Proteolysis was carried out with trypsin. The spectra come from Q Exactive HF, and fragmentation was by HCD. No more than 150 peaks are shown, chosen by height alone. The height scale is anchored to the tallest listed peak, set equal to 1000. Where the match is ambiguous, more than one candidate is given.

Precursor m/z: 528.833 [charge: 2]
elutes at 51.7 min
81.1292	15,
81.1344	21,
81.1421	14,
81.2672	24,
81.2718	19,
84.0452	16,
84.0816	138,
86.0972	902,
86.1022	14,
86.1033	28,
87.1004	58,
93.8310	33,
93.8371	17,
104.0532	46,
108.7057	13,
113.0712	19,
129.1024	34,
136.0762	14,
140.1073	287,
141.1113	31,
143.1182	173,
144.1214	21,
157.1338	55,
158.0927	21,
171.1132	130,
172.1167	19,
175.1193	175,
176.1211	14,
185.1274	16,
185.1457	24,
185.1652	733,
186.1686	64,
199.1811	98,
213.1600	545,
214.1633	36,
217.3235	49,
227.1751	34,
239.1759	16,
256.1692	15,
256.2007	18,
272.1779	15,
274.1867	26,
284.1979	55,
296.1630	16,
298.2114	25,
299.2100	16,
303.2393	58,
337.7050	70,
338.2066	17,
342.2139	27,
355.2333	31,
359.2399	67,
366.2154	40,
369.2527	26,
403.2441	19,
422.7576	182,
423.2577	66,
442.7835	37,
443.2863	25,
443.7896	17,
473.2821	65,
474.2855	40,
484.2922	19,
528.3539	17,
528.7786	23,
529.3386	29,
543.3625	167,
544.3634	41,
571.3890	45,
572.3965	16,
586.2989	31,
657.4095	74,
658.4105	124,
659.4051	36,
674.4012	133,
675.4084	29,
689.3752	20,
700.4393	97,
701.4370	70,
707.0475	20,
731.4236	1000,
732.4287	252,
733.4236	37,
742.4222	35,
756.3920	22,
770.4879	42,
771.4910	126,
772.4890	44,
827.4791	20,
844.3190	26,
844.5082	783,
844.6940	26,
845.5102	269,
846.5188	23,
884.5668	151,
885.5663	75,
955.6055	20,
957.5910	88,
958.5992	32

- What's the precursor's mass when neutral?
  It comes to 1055.651 Da, via (m/z − 1.00728) × 2.

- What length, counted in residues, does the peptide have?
  8 amino acid residues.

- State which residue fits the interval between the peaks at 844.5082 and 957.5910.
  The step is 113.0828; leucine or isoleucine (L/I) has residue mass 113.0841 and matches it.

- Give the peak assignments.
  175.12 y1 +R, 359.24 y2 +K[Propionyl], 543.36 y3 +K[Propionyl], 674.40 y4 +M, 337.71 y4(2+), 731.42 y5 +G, 366.22 y5(2+), 844.51 y6 +L, 422.76 y6(2+), 957.59 y7 +L, 213.16 b2 +VL, 158.09 y1-NH3, 342.21 y2-NH3, 827.48 y6-NH3, 185.17 a2, 143.12 int LG-CO, 171.11 int LG, 199.18 int LL-CO, 227.18 int LL, 284.20 int LLG, 369.25 int K[Propionyl]K[Propionyl], 86.10 imm L/I, 104.05 imm M, 87.10 imm L/I M+1, 144.12 int LG-CO M+1, 172.12 int LG M+1, 176.12 y1 M+1, 186.17 a2 M+1, 214.16 b2 M+1, 338.21 y4(2+) M+1, 423.26 y6(2+) M+1, 544.36 y3 M+1, 675.41 y4 M+1, 732.43 y5 M+1, 845.51 y6 M+1, 846.52 y6 M+2, 958.60 y7 M+1

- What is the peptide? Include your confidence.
  VLLGMK[Propionyl]K[Propionyl]R
Estimated probability: 90%

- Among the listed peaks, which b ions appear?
  b2.

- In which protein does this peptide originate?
  Oxidized purine nucleoside triphosphate hydrolase (NUDT1, P36639), residues 18 to 25.

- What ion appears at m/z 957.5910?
  Identity of m/z 957.5910: y7 - the last 7 residues (LLGMKKR), charge 1+.